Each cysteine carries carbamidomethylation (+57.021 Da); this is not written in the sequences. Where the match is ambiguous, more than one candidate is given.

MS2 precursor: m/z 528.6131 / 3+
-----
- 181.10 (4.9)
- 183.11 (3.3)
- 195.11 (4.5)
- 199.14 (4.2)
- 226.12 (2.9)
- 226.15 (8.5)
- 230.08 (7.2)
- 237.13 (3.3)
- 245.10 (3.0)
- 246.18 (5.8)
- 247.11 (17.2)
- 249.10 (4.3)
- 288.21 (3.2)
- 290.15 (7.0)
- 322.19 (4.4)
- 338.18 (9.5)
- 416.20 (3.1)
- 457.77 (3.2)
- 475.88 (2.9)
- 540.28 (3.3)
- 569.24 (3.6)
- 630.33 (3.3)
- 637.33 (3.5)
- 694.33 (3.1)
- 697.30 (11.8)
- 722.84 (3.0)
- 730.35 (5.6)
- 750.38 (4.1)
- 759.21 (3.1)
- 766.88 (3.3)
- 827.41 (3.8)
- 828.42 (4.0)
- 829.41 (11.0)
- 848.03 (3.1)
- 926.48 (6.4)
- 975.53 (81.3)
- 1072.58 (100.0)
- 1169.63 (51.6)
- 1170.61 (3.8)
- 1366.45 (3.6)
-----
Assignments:
246.18 y2 +VK
750.38 y6
975.53 y8 +PK
1072.58 y9 +P
1169.63 y10 +P
247.11 b2 +VM[Oxidation]
183.11 b2-CH4SO
195.11 int(PP)
226.15 int(PK)
245.10 int(M[Oxidation]P)
540.28 int(PKENA)
637.33 int(PPKENA)
730.35 int(PKENAW[Trp->Kynurenin])
Peptide: VM[Oxidation]PAPPPKENAW[Trp->Kynurenin]VK (35%)

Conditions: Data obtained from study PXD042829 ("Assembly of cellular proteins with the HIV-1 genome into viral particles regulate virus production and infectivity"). Material from Homo sapiens was analysed. The sample: strain: SupT1; material: Flag immunoprecipitate from cell lysate. Enzyme used for proteolysis: trypsin. Instrument used: Q Exactive. Peaks come from MaxQuant's processed lists, in which most multiply charged fragments are given as 1+.